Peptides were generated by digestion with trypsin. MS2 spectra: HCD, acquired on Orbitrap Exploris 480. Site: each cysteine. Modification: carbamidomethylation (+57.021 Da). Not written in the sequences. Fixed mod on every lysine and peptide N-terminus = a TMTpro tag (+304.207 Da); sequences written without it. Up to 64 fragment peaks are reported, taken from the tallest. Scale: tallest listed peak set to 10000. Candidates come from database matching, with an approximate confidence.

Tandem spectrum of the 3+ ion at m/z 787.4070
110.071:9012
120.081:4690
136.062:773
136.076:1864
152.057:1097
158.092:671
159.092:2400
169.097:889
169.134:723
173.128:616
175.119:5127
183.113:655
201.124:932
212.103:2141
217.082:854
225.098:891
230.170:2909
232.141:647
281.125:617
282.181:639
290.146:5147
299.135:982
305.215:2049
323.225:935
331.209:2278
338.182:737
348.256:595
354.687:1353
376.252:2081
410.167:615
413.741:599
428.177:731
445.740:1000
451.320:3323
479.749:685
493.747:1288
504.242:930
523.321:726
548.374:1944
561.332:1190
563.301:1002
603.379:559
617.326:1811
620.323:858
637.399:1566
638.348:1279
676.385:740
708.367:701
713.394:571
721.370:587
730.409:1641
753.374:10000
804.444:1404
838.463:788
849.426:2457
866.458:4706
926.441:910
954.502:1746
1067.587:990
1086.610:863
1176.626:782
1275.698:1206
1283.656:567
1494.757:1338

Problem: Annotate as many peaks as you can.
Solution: y1 (175.119), y2 (290.146), y4 (504.242), y5 (617.326), y6 (730.409), y8 (954.502), y9 (1067.587), y11 (1283.656), y13 (1494.757), b1 (376.252), b2 (523.321), b3 (638.348), b4 (753.374), b5 (866.458), y1-NH3 (158.092), a1 (348.256), a5 (838.463), int LS-CO (173.128), int LS-H2O (183.113), int LS (201.124), int PN (212.103), int SE (217.082), int SH (225.098), int PNS-H2O (281.125), int PNS (299.135), int LSH (338.182), int PNSE (428.177), imm H (110.071), imm F (120.081), tag ion (305.215)

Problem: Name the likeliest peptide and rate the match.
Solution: AFDDIPNSELSHLIVDDR
How sure: 99%
Also possible: none